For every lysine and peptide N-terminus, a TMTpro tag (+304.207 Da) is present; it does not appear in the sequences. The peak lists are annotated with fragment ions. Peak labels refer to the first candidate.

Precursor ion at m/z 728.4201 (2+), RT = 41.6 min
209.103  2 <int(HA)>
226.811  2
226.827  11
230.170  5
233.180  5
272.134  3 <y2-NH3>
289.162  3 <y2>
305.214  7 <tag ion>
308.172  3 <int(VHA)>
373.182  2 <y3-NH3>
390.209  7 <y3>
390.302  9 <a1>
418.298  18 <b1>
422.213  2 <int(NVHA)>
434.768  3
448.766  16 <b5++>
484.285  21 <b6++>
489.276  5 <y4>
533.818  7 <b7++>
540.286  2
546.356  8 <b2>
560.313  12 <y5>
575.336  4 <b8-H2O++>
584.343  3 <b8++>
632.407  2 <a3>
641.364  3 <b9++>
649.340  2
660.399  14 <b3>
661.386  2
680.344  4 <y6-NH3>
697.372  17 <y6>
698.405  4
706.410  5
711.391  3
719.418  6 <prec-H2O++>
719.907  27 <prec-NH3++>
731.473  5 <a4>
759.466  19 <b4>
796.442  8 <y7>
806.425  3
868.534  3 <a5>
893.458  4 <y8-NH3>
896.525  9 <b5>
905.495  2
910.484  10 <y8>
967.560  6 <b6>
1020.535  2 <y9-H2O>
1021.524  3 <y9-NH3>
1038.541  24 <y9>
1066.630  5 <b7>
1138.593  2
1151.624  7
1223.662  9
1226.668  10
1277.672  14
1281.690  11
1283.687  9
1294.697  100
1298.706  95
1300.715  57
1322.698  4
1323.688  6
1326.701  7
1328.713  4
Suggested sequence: LQNVHAVTNR
How sure: secure
Formula: C56[13C]7H107N19[15N]2O18 | Theoretical neutral mass: 1454.8279 Da | Error: -1.5 ppm | Source protein: DNA-directed RNA polymerase subunit beta' (rpoC, Q6MJ10) | Location: 946-955 | Taxon: Bdellovibrio bacteriovorus | Precursor neutral mass: 1454.826 Da | Stretches of unproven order: none

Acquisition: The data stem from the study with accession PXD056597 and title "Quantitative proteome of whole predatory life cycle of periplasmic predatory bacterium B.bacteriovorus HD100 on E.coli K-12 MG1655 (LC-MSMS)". Sample organism: Bdellovibrio bacteriovorus HD100. Experimental condition: strain: HD100 and K-12 MG1655; material: cell pellet; genotype: wild type; medium: Ca/HEPES buffer. Protein digestion was performed with trypsin. Acquired on Orbitrap Fusion Lumos.